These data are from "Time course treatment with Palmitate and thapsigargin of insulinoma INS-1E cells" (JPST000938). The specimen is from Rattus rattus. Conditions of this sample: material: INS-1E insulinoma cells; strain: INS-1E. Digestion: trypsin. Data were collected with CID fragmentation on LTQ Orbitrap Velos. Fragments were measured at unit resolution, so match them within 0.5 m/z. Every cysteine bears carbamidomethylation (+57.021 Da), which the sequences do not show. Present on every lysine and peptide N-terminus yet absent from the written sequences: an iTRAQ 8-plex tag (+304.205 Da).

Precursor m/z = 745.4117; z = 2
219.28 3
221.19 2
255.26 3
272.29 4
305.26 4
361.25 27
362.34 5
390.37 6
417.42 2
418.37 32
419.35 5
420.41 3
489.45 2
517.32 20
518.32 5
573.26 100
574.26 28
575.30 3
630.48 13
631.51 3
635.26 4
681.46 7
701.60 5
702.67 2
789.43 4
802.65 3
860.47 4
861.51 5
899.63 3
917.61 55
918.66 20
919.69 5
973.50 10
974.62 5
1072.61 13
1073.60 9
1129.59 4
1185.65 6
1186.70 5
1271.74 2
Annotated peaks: y2-H2O (272.29) | y3 (361.25) | y3 isotope (362.34) | a1 (390.37) | b1 (418.37) | b1 isotope (419.35) | a2 (489.45) | b2 (517.32) | b2 isotope (518.32) | y5 (573.26) | y5 isotope (574.26) | b3 (630.48) | b3 isotope (631.51) | b4 (701.60) | b4 isotope (702.67) | y7 (789.43) | b5 (802.65) | y8 (860.47) | b6-H2O (899.63) | b6 (917.61) | b6 isotope (918.66) | y9 (973.50) | y9 isotope (974.62) | y10 (1072.61) | y10 isotope (1073.60) | b8 (1129.59)
First choice: IVLATDPDADR
Match probability: 99%
Close rivals: n/a
Elemental formula: C57[13C]7H108N17[15N]O22
Calculated monoisotopic mass: 1488.8091 Da
Mass error: -0.2 ppm
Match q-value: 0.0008
Measured neutral mass: 1488.809 Da
Order not fixed by the main ion series: P7-D8, A9-R11